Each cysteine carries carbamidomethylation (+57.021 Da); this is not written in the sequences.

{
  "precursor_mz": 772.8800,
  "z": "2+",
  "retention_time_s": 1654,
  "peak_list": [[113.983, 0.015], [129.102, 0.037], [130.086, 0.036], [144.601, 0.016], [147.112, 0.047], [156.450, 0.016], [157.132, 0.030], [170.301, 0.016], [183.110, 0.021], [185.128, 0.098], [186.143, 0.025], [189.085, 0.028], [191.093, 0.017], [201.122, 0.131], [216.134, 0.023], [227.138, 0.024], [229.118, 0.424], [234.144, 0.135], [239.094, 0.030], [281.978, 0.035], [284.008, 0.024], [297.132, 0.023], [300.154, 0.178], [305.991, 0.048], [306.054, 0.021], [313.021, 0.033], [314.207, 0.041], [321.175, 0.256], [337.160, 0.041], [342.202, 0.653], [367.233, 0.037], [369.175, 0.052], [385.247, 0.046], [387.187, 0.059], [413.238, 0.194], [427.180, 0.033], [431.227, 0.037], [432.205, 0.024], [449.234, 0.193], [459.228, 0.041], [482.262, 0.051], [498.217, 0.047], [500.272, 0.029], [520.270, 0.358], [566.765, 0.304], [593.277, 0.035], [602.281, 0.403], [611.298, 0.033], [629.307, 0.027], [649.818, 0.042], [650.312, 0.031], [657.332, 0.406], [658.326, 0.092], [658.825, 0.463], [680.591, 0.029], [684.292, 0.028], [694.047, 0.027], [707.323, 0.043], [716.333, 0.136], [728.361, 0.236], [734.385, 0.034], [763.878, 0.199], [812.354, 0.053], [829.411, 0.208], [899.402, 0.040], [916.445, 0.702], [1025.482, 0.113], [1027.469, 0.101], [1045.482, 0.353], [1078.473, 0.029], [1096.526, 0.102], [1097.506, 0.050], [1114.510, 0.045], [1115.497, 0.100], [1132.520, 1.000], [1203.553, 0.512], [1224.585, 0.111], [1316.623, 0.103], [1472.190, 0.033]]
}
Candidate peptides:
#1 LDLASESTAHAQSSK (prob. 99%)
Precursor error: -1.5 ppm | Cleavages seen: 13 of 14 | Residues the ladder does not order: L1-D2
Interpreted peaks:
1132.520  y_11
916.445  y_9
342.202  b_3
1203.553  y_12
658.825  y_13++
229.118  b_2
657.332  y_6
602.281  y_12++
520.270  y_5
1045.482  y_10
566.765  y_11++
321.175  y_3
728.361  y_7
829.411  y_8
763.878  precursor-H2O++
413.238  b_4
449.234  y_4
300.154  DLA internal
716.333  b_7
234.144  y_2
201.122  a_2
1025.482  b_10
1224.585  b_12
1316.623  y_13
1096.526  b_11
1027.469  y_10-H2O
1115.497  y_11-NH3
185.128  LA internal
387.187  DLAS internal
482.262  b_5-H2O
147.112  y_1
1114.510  y_11-H2O
707.323  y_14-H2O++
649.818  y_13-H2O++
337.160  HAQ internal
314.207  a_3
129.102  y_1-H2O
431.227  y_4-H2O
130.086  y_1-NH3
593.277  y_12-H2O++
611.298  b_6-H2O
650.312  y_13-NH3++
157.132  LA-CO internal
500.272  b_5
189.085  ST internal
629.307  b_6
432.205  y_4-NH3
216.134  y_2-H2O

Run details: The sample comes from Homo sapiens. The method of fragmentation was HCD.